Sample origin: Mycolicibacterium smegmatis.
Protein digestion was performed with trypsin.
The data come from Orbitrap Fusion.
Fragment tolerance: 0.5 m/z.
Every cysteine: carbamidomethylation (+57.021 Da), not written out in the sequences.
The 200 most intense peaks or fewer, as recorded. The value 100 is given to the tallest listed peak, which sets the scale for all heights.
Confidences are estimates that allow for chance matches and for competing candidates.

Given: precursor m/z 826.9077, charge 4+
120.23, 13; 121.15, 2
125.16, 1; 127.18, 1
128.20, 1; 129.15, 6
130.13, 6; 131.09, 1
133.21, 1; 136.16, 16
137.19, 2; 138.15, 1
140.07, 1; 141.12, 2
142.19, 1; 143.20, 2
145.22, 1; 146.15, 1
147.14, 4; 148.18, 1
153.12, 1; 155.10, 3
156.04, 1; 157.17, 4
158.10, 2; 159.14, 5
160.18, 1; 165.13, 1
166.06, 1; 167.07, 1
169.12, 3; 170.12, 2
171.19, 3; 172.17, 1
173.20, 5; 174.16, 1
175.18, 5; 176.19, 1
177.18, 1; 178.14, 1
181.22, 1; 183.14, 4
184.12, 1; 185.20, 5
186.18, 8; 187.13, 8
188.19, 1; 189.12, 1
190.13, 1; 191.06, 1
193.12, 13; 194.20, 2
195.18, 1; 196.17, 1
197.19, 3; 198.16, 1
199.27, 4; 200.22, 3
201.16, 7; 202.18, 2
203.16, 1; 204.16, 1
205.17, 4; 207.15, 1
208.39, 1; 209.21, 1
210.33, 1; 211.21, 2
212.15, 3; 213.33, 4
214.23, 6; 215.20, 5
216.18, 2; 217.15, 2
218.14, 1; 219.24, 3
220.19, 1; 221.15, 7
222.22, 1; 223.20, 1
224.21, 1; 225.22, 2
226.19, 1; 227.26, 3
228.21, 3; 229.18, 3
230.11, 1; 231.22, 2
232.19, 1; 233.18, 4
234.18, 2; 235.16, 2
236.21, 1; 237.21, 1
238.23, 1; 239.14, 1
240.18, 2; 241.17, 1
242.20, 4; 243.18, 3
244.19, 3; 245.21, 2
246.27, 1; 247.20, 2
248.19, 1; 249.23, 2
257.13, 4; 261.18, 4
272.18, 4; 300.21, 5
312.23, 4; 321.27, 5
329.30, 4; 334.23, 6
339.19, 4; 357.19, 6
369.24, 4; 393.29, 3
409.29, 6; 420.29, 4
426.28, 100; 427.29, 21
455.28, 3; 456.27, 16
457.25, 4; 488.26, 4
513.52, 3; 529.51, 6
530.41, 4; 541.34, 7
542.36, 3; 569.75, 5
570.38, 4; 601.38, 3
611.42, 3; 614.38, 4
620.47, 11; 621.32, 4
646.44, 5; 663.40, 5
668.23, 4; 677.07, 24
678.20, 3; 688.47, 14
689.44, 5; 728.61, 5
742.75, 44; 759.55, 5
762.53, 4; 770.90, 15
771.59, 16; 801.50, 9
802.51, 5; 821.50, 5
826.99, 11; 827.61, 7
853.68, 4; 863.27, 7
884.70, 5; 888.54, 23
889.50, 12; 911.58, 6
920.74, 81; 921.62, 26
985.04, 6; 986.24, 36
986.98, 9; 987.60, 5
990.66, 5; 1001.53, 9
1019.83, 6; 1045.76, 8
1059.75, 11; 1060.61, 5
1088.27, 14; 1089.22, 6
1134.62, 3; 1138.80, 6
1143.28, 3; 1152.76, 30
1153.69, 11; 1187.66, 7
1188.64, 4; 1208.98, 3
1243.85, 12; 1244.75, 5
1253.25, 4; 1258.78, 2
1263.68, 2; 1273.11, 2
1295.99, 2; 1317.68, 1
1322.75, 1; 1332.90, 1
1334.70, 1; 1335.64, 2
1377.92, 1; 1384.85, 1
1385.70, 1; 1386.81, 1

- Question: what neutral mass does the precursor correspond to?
  The value is 3303.602 Da, the product of (m/z − 1.00728) and 4.

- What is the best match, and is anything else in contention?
  RSPDGRENLLTIMGPSDMFGELSIFDPGPR
Assignment confidence: 0.99
Close rivals: -

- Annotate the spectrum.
  * 120.23 = Imm-F
* 129.15 = a1+
* 157.17 = y1-H2O+
* 175.18 = y1+
* 272.18 = y2+
* 312.23 = y3-NH3+
* 329.30 = y3+
* 409.29 = y4-NH3+
* 426.28 = y4+
* 427.29 = y4+ M+1
* 456.27 = b4+
* 457.25 = b4+ M+1
* 541.34 = y5+
* 542.36 = y5+ M+1
* 620.47 = b11++
* 677.07 = b12++
* 688.47 = y6+
* 689.44 = y6+ M+1
* 742.75 = b13++
* 770.90 = b14++
* 801.50 = y7+
* 802.51 = y7+ M+1
* 888.54 = y8+
* 889.50 = y8+ M+1
* 920.74 = b17++
* 986.24 = b18++
* 1001.53 = y9+
* 1059.75 = b19++
* 1088.27 = b20++
* 1152.76 = b21++
* 1187.66 = y11+
* 1188.64 = y11+ M+1
* 1243.85 = b23-H2O++

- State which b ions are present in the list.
  b4, b11, b12, b13, b14, b17, b18, b19, b20 and b21.

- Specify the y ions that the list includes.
  y1, y2, y3, y4, y5, y6, y7, y8, y9 and y11.

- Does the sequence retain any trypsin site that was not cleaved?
  Count: 2. Location: after R1 and R6.